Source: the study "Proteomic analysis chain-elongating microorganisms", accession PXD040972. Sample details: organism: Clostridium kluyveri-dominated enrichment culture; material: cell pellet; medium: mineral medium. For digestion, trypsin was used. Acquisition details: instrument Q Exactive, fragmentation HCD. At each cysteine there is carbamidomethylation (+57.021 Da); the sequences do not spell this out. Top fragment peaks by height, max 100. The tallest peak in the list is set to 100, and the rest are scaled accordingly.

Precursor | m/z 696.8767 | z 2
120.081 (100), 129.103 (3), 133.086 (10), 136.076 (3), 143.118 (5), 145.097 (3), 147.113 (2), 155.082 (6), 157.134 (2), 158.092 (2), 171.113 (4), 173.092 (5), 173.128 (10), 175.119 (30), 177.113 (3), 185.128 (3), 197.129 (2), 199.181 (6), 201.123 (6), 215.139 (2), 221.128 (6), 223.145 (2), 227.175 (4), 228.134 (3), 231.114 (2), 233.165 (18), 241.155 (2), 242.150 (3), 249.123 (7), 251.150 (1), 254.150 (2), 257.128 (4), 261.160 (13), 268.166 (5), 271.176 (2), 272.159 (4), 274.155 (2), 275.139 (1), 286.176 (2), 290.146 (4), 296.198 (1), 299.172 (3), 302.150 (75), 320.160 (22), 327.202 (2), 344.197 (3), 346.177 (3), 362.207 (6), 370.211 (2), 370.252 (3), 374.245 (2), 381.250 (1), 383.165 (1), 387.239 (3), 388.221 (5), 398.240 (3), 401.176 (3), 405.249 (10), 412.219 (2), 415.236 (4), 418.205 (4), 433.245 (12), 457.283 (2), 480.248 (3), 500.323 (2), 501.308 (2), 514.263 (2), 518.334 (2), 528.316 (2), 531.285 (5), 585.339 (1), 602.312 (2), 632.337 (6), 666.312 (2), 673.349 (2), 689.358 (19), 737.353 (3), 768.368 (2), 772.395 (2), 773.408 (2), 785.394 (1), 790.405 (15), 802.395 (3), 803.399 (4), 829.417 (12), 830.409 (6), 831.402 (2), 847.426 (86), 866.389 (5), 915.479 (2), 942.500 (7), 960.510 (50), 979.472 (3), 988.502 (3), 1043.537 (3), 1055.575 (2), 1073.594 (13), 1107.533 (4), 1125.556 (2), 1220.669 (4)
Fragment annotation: 120.081 -> imm(F), 143.118 -> int(LG-CO), 145.097 -> a2, 155.082 -> b2-H2O, 158.092 -> y1-NH3, 171.113 -> int(LG), 173.092 -> b2, 175.119 -> y1, 197.129 -> int(TL-H2O), 199.181 -> int(LL-CO), 215.139 -> int(TL), 221.128 -> int(TF-CO), 227.175 -> int(LL), 231.114 -> int(TF-H2O), 233.165 -> int(FL-CO), 242.150 -> int(LQ), 249.123 -> int(TF), 254.150 -> int(LGT-H2O), 261.160 -> int(FL), 272.159 -> int(LGT), 290.146 -> y2, 302.150 -> b3-H2O, 320.160 -> b3, 344.197 -> int(TFL-H2O), 362.207 -> int(TFL), 374.245 -> int(FLL), 401.176 -> y3-NH3, 405.249 -> a4, 415.236 -> b4-H2O, 418.205 -> y3, 433.245 -> b4, 514.263 -> y4-NH3, 528.316 -> b5-H2O, 531.285 -> y4, 585.339 -> b6-H2O, 632.337 -> y5, 689.358 -> y6, 772.395 -> y7-H2O, 790.405 -> y7, 829.417 -> y8-H2O, 847.426 -> y8, 942.500 -> y9-H2O, 960.510 -> y9, 1055.575 -> y10-H2O, 1073.594 -> y10, 1220.669 -> y11
ID: ATFLLGTGTLQDR (very high, 99%)
PTMs: none; Chemical formula: C61H101N17O20; Calculated mass: 1391.7409 Da; Mass error: -1.5 ppm; Bonds covered: 11 of 12; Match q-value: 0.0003; Measured neutral mass: 1391.739 Da